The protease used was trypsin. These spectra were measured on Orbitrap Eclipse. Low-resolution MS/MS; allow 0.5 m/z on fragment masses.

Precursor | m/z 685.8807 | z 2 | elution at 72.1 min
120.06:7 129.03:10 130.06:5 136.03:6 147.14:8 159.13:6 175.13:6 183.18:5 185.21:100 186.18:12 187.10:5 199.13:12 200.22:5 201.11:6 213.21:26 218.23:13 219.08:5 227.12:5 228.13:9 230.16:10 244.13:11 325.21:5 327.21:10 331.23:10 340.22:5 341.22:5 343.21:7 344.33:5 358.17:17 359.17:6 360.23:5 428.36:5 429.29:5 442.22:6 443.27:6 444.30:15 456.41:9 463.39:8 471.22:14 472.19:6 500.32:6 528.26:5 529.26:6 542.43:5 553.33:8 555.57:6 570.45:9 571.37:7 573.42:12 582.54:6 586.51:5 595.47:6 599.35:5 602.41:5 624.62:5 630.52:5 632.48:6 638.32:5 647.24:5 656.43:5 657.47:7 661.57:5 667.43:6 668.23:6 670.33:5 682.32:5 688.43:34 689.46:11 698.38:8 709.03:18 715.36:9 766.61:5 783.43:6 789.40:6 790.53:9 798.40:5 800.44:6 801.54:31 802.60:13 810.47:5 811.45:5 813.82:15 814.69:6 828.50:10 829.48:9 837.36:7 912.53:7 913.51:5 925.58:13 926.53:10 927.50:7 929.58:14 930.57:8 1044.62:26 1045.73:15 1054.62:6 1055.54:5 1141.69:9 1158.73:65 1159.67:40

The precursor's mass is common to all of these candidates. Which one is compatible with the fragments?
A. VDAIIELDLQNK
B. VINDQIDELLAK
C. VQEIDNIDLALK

B, namely VINDQIDELLAK. Matched fragment ions of the b and y series: 1 for A, 17 for B and 5 for C.

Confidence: secure, 99%
Peak labels:
147.14,y1
185.21,a2
213.21,b2
218.23,y2
327.21,b3
331.23,y3
442.22,b4
444.30,y4
456.41,y8-H2O^2+
542.43,a5
553.33,b5-NH3
570.45,b5
573.42,y5
670.33,y6-H2O
688.43,y6
689.46,y6 M+1
783.43,y7-H2O
798.40,b7
801.54,y7
802.60,y7 M+1
912.53,y8-NH3
927.50,b8
929.58,y8
930.57,y8 M+1
1044.62,y9
1045.73,y9 M+1
1141.69,y10-NH3
1158.73,y10
1159.67,y10 M+1